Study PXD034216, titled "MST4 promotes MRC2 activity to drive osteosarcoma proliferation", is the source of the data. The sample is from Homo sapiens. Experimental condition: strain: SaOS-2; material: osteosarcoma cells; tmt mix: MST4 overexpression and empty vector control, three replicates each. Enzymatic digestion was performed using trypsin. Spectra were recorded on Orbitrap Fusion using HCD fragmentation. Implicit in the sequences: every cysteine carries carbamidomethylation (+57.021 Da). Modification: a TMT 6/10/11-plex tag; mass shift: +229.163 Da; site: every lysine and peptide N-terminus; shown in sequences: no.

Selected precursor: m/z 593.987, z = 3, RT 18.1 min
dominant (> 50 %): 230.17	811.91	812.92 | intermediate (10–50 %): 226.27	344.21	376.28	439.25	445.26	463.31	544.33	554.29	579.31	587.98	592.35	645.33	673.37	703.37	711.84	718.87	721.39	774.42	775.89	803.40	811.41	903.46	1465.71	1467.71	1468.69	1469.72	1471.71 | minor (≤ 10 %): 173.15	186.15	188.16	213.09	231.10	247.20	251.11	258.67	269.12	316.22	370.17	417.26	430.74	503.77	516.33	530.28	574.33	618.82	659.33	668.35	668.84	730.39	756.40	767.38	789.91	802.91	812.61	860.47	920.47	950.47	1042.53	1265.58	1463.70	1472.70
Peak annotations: 213.09 [internal-ET-18], 230.17 [cleaved tag], 231.10 [internal-ET], 316.22 [a1], 344.21 [b1], 376.28 [y1], 417.26 [a2], 430.74 [y5-17(2+)], 439.25 [y5(2+)], 445.26 [b2], 463.31 [y2], 503.77 [y6(2+)], 516.33 [a3], 530.28 [b7(2+)], 544.33 [b3], 554.29 [y7(2+)], 587.98 [parent-18(3+)], 592.35 [y3], 618.82 [y8(2+)], 659.33 [b9(2+)], 668.35 [y9(2+)], 673.37 [b4], 718.87 [y10(2+)], 721.39 [y4], 756.40 [b5-18], 774.42 [b5], 860.47 [y5-17], 903.46 [b6], 1042.53 [b7-17]
Call: NTVETEREESK (confidence 99%)
PTMs: only the fixed ones | Molecular formula: C68[13C]8H128N18[15N]2O28 | Calculated mass: 1778.9416 Da | Share of listed intensity explained: 47% | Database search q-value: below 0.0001 | Protein match: Golgin subfamily B member 1 (GOLGB1, Q14789) | Organism: Homo sapiens | Order not fixed by the main ion series: none